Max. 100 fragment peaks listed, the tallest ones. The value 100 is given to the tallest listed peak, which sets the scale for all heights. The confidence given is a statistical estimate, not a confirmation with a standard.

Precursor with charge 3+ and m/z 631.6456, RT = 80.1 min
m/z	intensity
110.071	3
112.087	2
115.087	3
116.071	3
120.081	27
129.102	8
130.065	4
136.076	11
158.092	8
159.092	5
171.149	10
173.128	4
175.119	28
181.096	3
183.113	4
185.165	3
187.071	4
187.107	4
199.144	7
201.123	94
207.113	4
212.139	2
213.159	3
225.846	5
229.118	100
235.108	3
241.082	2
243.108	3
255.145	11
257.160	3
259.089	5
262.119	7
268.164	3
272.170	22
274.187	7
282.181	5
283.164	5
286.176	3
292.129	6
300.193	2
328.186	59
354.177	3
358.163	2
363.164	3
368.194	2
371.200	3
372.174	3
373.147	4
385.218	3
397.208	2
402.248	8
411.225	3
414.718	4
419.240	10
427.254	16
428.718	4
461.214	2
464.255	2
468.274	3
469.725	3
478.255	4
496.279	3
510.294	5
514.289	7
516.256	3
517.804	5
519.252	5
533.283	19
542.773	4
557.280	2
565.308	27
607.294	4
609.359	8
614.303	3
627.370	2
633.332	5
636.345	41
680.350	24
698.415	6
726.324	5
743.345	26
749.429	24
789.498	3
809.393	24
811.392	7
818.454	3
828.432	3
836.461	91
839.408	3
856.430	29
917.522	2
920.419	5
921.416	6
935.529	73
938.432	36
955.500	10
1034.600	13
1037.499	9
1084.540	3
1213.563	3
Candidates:
  KNQWGEIVEEFNFPR | 0.99
Modified residues: none
Molecular formula: C87H125N23O25
Error: -3.5 ppm
Explained intensity: 33%
Bonds covered: 12 of 14
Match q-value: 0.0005
Protein match: AT-rich interactive domain-containing protein 2 (ARID2, Q68CP9)
Location: 66-80
Taxon: Homo sapiens
Specificity: one end was not made by the enzyme
Peak assignments:
  112.087 immonium R-NH3
  120.081 immonium F
  158.092 y1-NH3
  159.092 immonium W
  175.119 y1
  255.145 y2-NH3
  272.170 y2
  354.177 b3-NH3
  358.163 VEE internal
  371.200 b3
  372.174 b6^2
  373.147 WGE internal
  419.240 y3
  428.718 b7^2
  461.214 y7-NH3^2
  469.725 y7^2
  478.255 b8^2
  516.256 y4-NH3
  519.252 y8^2
  533.283 y4
  542.773 b9^2
  557.280 b4
  607.294 b10^2
  614.303 b5
  680.350 y5
  726.324 b6-NH3
  743.345 b6
  809.393 y6
  811.392 b13^2
  828.432 a7
  839.408 b7-NH3
  856.430 b7
  920.419 y7-H2O
  921.416 y7-NH3
  938.432 y7
  955.500 b8
  1037.499 y8
  1084.540 b9

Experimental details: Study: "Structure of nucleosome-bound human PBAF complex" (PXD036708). The sample originates from Homo sapiens. The sample: strain: Expi293F; material: purified recombinant PBAF complex bound to acetylated nucleosome; treatment: DSS cross-linking with ADP-BeF3. The enzyme used for digestion was trypsin. The instrument was Q Exactive, and the fragmentation method was HCD.